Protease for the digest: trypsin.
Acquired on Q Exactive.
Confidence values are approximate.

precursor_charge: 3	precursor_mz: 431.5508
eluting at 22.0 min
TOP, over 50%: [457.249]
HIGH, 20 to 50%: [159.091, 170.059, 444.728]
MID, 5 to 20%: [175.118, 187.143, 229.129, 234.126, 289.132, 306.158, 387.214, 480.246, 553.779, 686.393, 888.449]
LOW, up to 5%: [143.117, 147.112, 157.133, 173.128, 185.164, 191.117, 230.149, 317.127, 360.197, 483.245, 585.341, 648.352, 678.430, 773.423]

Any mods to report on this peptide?
Negative.

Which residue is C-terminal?
R = arginine.

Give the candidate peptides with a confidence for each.
WFADSTKPGQR
ID confidence: high

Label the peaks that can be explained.
y1: 175.12
y3: 360.20
y4: 457.25
y4 2+: 229.13
y5: 585.34
y6: 686.39
y7: 773.42
y7 2+: 387.21
y8: 888.45
y8 2+: 444.73
y9 2+: 480.25
y10 2+: 553.78
a2: 306.16
internal TK: 230.15
imm. W: 159.09